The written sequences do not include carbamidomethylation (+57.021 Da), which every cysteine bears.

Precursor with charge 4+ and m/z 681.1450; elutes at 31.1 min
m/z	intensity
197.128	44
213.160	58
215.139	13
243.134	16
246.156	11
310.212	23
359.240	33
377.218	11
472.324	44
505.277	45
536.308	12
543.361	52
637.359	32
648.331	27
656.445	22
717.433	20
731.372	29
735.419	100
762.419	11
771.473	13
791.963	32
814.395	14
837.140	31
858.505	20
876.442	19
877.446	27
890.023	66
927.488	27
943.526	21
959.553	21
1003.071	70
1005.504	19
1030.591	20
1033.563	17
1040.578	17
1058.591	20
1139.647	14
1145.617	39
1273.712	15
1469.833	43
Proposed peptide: IVFTKQPEPVIPVKDATSDLAIIAR, firm, 99%
Elemental formula: C125H209N31O36
Monoisotopic mass: 2720.5477 Da
Precursor mass error: +1.2 ppm
Bonds covered: 17 of 24
Protein: Pre-mRNA-splicing factor ATP-dependent RNA helicase PRP16 (DHX38, Q92620)
Residues: 421-445
Neutral mass: 2720.551 Da
Order not fixed by the main ion series: I1-V2, F3-Q6, P7-E8, P12-V13, A24-R25
Explained peaks:
| m/z | ion |
|---|---|
| 197.128 | internal PV |
| 213.160 | b2 |
| 246.156 | y2 |
| 310.212 | internal PVI |
| 359.240 | y3 |
| 377.218 | internal FTK |
| 472.324 | y4 |
| 505.277 | internal FTKQ |
| 536.308 | internal PEPVI |
| 543.361 | y5 |
| 637.359 | y12^2 |
| 656.445 | y6 |
| 717.433 | b6 |
| 735.419 | y14^2 |
| 771.473 | y7 |
| 791.963 | y15^2 |
| 837.140 | y23^3 |
| 858.505 | y8 |
| 890.023 | y17^2 |
| 943.526 | b8 |
| 959.553 | y9 |
| 1003.071 | y19^2 |
| 1030.591 | y10 |
| 1033.563 | b19^2 |
| 1040.578 | b9 |
| 1058.591 | y20-17^2 |
| 1139.647 | b10 |
| 1145.617 | y11 |
| 1273.712 | y12 |
| 1469.833 | y14 |

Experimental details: Sample: Homo sapiens. Sample conditions: strain: HEK293T; material: cells; treatment: control immunoprecipitation. Enzyme used for proteolysis: trypsin. Ion dissociation was performed by HCD.